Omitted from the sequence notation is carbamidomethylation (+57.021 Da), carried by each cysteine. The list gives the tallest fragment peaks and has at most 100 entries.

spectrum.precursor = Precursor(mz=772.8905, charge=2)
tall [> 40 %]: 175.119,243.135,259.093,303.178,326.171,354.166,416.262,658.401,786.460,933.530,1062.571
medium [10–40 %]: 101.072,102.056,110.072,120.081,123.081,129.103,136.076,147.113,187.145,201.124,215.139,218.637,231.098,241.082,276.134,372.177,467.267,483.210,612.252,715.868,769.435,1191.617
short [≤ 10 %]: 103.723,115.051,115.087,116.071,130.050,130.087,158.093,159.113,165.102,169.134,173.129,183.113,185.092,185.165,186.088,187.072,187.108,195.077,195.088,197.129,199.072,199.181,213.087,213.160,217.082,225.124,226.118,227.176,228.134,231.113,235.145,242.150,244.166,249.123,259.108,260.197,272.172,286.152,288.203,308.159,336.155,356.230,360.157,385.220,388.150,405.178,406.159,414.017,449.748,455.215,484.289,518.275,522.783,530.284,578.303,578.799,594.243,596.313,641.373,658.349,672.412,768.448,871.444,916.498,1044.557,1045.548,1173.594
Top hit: (pyro)-QEIEEFQK(gg)LQR (99%)
Precursor mass error: +2.2 ppm; Cleavages seen: 9 of 10; Protein: Zinc finger-containing ubiquitin peptidase 1 (ZUP1, Q96AP4); Residues: 255-265; Protein's organism: Homo sapiens; Measured neutral mass: 1543.766 Da
Matched peaks: y1+ (175.12), y2+ (303.18), y3+ (416.26), y4+ (658.40), y5+ (786.46), y6+ (933.53), y6++ (467.27), y7+ (1062.57), y8+ (1191.62), y8++ (596.31), b2+ (241.08), b3+ (354.17), b4+ (483.21), b5+ (612.25), y1-NH3+ (158.09), y2-NH3+ (286.15), y4-NH3+ (641.37), y5-NH3+ (769.44), y5-NH3++ (385.22), y6-NH3+ (916.50), y7-H2O+ (1044.56), y7-NH3+ (1045.55), y7-H2O++ (522.78), y8-H2O+ (1173.59), b3-H2O+ (336.16), b5-H2O+ (594.24), a2+ (213.09), a3+ (326.17), a4+ (455.22), int(EI-CO) (215.14), int(EI-H2O) (225.12), int(EE-CO) (231.10), int(LQ) (242.15), int(EI) (243.14), int(EE) (259.09), int(FQ) (276.13), int(K(gg)L) (356.23), int(EIE) (372.18), int(EEF-H2O) (388.15), int(EFQ) (405.18), int(EEF) (406.16), int(QK(gg)L) (484.29), int(FQK(gg)) (518.28), imm(Q) (101.07), imm(E) (102.06), imm(F) (120.08)

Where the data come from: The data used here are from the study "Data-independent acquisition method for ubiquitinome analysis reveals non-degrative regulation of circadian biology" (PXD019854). This one is from Homo sapiens. Sample conditions: strain: U2OS; material: cells; treatment: MG132 (proteasome inhibitor); dose: 10 µM; time: 4 h; medium: DMEM with 10% fetal bovine serum; extract: diGly (K-ε-GG) antibody enrichment; fraction: pool P2. The protein sample was treated with trypsin for digestion. Fragmentation by HCD; spectra measured on Q Exactive.